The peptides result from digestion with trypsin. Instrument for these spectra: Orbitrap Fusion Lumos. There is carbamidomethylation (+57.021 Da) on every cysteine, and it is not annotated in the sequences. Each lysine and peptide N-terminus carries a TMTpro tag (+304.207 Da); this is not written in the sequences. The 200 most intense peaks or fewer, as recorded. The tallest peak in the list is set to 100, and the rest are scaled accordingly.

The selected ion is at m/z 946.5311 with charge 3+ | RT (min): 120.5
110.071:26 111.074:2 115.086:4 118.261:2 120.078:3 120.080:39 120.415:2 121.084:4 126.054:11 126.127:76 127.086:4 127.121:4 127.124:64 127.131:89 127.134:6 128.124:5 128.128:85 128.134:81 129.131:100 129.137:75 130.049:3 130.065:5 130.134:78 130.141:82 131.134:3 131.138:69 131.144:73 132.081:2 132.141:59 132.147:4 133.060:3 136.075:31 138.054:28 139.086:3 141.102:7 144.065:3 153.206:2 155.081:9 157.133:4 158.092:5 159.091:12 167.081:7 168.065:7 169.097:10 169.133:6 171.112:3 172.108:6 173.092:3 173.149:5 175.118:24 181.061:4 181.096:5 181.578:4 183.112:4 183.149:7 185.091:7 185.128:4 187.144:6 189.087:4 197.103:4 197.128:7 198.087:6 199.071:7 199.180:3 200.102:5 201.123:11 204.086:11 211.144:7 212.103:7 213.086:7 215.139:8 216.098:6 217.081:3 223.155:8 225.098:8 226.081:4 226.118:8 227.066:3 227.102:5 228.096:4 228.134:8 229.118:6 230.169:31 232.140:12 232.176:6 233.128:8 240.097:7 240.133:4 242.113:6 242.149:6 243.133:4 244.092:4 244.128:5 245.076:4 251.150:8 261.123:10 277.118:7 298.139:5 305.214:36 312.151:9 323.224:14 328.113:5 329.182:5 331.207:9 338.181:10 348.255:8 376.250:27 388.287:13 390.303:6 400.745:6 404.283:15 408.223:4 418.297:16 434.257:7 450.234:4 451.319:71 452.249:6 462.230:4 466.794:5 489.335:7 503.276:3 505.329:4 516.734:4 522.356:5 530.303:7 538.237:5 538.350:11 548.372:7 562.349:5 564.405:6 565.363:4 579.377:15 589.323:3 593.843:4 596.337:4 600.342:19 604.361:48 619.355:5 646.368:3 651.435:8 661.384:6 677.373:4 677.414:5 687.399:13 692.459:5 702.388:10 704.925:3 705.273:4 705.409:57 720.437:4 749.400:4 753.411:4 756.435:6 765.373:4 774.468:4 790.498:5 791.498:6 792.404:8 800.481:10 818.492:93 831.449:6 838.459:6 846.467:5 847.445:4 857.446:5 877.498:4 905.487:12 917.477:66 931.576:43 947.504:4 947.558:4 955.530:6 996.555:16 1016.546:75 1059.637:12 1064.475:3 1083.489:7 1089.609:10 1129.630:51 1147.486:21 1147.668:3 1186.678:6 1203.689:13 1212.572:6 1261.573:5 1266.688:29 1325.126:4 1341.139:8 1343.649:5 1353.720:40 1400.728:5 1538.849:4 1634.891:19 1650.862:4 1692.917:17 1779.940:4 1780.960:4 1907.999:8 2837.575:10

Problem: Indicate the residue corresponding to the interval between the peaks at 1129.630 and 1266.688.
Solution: Between the peaks lies a gap of 137.058, matching histidine (H), for which the residue mass is 137.059.

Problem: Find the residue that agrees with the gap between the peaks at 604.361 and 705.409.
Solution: The step is 101.048; threonine (T) has residue mass 101.048 and matches it.

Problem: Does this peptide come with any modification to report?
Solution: No modifications to list.

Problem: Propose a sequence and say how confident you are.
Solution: ALDTLIQSGPALSHLVSQTAAQVGR (99%)

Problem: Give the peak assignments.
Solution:
  110.071 H immonium
  111.074 H immonium iso1
  126.127 reporter ion
  127.086 internal GP-CO
  127.121 reporter ion
  127.124 reporter ion
  127.131 reporter ion
  127.134 reporter ion
  128.124 reporter ion
  128.128 reporter ion
  128.134 reporter ion
  129.131 reporter ion
  129.137 reporter ion
  130.134 reporter ion
  130.141 reporter ion
  131.134 reporter ion
  131.138 reporter ion
  131.144 reporter ion
  132.141 reporter ion
  132.147 reporter ion
  141.102 internal PA-CO
  155.081 internal GP
  157.133 internal AL-CO
  158.092 y1-NH3
  169.097 internal PA
  172.108 internal AQ-CO
  173.092 internal TA
  175.118 y1
  183.112 internal LS-H2O
  185.128 internal AL
  187.144 internal TL-CO
  189.087 internal DT-CO
  197.103 internal SH-CO
  197.128 internal TL-H2O
  198.087 internal QS-H2O
  199.071 internal DT-H2O
  200.102 internal AQ
  201.123 internal LS
  215.139 internal TL
  216.098 internal QS
  217.081 internal DT
  223.155 internal HL-CO
  225.098 internal SH
  226.118 internal GPA
  228.134 internal QV
  229.118 internal LD
  232.140 y2
  242.113 internal SGP
  242.149 internal IQ
  244.128 internal TAA
  251.150 internal HL
  305.214 cleaved tag
  329.182 internal IQS
  331.207 y3
  338.181 internal LSH
  348.255 a1
  376.250 b1
  450.234 y9-H2O++
  489.335 b2
  530.303 y5
  604.361 b3
  619.355 internal PALSHL
  677.414 a4
  687.399 b4-H2O
  702.388 y7
  705.409 b4
  790.498 a5
  800.481 b5-H2O
  818.492 b5
  846.467 y17++
  917.477 y9
  931.576 b6
  1016.546 y10
  1059.637 b7
  1129.630 y11
  1203.689 b9
  1266.688 y12
  1353.720 y13
  1634.891 y16
  2837.575 prec

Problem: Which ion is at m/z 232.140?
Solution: m/z: 232.140 | Ion: y2 | Description: the last 2 residues (GR), charge 1+

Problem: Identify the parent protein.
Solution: Nuclear receptor coactivator 5 (Ncoa5, Q91W39), residues 543 to 567.

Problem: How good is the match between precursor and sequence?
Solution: The theoretical value, m/z 946.5317, yields a relative error of -0.6 ppm.

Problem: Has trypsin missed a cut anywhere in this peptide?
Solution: It has none.